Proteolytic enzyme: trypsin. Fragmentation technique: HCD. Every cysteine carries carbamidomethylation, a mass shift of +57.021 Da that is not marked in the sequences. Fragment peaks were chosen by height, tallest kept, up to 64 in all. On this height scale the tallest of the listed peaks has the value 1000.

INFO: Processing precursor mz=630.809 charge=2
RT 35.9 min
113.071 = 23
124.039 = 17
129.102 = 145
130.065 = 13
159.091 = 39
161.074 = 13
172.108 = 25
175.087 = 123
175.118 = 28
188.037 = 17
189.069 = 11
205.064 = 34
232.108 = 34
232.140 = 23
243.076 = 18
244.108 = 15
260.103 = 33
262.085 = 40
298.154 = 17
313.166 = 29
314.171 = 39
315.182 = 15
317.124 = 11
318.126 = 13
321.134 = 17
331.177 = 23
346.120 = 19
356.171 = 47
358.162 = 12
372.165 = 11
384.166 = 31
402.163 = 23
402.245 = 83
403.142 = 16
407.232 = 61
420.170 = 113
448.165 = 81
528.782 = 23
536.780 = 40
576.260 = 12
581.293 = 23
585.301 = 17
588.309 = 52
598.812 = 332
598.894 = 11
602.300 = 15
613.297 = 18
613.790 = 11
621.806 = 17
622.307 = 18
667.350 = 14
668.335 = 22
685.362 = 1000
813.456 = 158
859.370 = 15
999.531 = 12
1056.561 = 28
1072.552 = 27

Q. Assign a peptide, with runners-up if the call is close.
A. GM(+15.99)GWKPGEGIGR
Probability correct: 99%

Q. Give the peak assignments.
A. immonium W (159.09); y1 (175.12); b2 (205.06); y2 (232.14); GW internal (244.11); b3 (262.09); WK internal (315.18); b4-CH4SO (384.17); y4 (402.25); y8++ (407.23); a4 (420.17); b4 (448.17); y10++ (528.78); b5 (576.26); y6 (588.31); p-CH4SO++ (598.81); y11++ (602.30); p-H2O++ (621.81); p-H2O++ M+1 (622.31); y7-H2O (667.35); y7-NH3 (668.34); y7 (685.36); y8 (813.46); b8 (859.37); y9 (999.53); y10 (1056.56)

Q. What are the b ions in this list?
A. b2, b3, b4, b5 and b8.

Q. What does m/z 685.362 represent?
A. m/z 685.362 is identified as y7, representing the last 7 residues (PGEGIGR), charge 1+.

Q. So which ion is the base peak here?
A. The peak at m/z 685.362 is assigned to y7, which represents the last 7 residues (PGEGIGR), charge 1+.

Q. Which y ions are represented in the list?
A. y1, y2, y4, y6, y7, y8, y9, y10 and y11.